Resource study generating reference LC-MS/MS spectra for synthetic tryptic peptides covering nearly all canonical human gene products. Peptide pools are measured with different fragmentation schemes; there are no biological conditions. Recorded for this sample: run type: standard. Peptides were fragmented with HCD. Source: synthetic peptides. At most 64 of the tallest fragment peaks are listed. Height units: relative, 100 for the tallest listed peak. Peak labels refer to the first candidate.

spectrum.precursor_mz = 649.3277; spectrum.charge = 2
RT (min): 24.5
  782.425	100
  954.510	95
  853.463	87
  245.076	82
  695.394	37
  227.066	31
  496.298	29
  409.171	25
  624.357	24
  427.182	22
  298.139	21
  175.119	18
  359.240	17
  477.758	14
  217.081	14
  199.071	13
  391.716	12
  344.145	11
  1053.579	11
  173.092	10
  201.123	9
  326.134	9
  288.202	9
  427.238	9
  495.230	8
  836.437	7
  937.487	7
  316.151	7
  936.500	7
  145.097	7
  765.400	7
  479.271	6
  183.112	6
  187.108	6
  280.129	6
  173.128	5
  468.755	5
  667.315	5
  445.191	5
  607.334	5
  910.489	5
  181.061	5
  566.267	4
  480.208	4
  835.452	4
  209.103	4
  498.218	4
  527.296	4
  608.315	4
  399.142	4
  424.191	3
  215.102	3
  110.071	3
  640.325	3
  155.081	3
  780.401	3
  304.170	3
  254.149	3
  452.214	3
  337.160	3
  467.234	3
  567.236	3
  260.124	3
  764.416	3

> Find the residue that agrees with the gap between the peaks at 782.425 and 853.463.
Peak-to-peak difference 71.038; matches alanine (A), residue mass 71.037.

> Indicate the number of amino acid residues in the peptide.
12 residues long.

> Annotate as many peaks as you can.
* 175.119 = y(1)
* 288.202 = y(2)
* 359.240 = y(3)
* 496.298 = y(4)
* 624.357 = y(5)
* 695.394 = y(6)
* 782.425 = y(7)
* 391.716 = y(7) 2+
* 853.463 = y(8)
* 427.238 = y(8) 2+
* 954.510 = y(9)
* 477.758 = y(9) 2+
* 1053.579 = y(10)
* 527.296 = y(10) 2+
* 245.076 = b(2)
* 344.145 = b(3)
* 445.191 = b(4)
* 479.271 = y(4)-NH3
* 607.334 = y(5)-NH3
* 764.416 = y(7)-H2O
* 765.400 = y(7)-NH3
* 835.452 = y(8)-H2O
* 836.437 = y(8)-NH3
* 936.500 = y(9)-H2O
* 937.487 = y(9)-NH3
* 468.755 = y(9)-H2O 2+
* 227.066 = b(2)-H2O
* 326.134 = b(3)-H2O
* 427.182 = b(4)-H2O
* 498.218 = b(5)-H2O
* 217.081 = a(2)
* 316.151 = a(3)
* 640.325 = precursor-H2O 2+
* 145.097 = int(TA-CO)
* 155.081 = int(TA-H2O)
* 173.092 = int(TA)
* 173.128 = int(VT-CO)
* 183.112 = int(VT-H2O)
* 187.108 = int(DV-CO)
* 201.123 = int(VT)
* 209.103 = int(HA)
* 215.102 = int(DV)
* 260.124 = int(TAS)
* 337.160 = int(AQH)
* 424.191 = int(SAQH)
* 110.071 = imm H

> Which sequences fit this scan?
EDVTASAQHALR
Match confidence: 99%

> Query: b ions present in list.
b2, b3 and b4.

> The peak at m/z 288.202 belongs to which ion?
The annotation at m/z 288.202 is y(2), which stands for the last 2 residues (LR), charge 1+.